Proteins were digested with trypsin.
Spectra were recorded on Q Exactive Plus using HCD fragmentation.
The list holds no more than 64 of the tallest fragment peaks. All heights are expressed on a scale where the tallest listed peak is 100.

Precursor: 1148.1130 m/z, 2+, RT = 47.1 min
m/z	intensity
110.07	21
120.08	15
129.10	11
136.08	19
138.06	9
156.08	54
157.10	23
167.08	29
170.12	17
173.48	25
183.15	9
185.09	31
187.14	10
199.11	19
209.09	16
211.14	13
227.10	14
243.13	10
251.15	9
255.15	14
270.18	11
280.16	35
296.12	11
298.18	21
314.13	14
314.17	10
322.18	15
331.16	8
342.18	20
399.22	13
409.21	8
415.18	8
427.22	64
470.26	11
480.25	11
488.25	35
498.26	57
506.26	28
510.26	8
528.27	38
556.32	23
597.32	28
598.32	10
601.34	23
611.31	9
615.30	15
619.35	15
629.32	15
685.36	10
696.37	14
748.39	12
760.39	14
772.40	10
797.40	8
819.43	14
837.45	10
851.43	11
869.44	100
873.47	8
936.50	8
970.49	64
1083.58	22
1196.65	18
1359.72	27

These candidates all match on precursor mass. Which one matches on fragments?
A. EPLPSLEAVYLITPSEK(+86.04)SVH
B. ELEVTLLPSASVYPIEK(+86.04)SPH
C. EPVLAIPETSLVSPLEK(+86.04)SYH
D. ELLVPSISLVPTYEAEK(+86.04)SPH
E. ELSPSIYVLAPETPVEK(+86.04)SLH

It is A, EPLPSLEAVYLITPSEK(+86.04)SVH. The b and y ions that match come to 13 for A, 3 for B, 3 for C, 5 for D and 4 for E.

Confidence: 85%
Fragment assignments: y1 at 156.08 | y2 at 255.15 | y3 at 342.18 | y4 at 556.32 | y5 at 685.36 | y7 at 869.44 | y8 at 970.49 | y9 at 1083.58 | y10 at 1196.65 | y11 at 1359.72 | b2 at 227.10 | b8 at 837.45 | b9 at 936.50 | y7-18 at 851.43 | b2-18 at 209.09 | b3-18 at 322.18 | b5-18 at 506.26 | b6-18 at 619.35 | b7-18 at 748.39 | b8-18 at 819.43 | a2 at 199.11 | int(PS-28) at 157.10 | int(PS-18) at 167.08 | int(PL-28) at 183.15 | int(PS) at 185.09 | int(PL) at 211.14 | int(LE) at 243.13 | int(LPS-18) at 280.16 | int(PSE-18) at 296.12 | int(LPS) at 298.18 | int(PSE) at 314.13 | int(ITPS) at 399.22 | int(TPSE) at 415.18 | int(PSLE) at 427.22 | int(PSLEA) at 498.26 | int(PSEK(+86.04)) at 528.27 | int(PSLEAV) at 597.32 | int(PSEK(+86.04)S) at 615.30 | Imm-H at 110.07 | Imm-Y at 136.08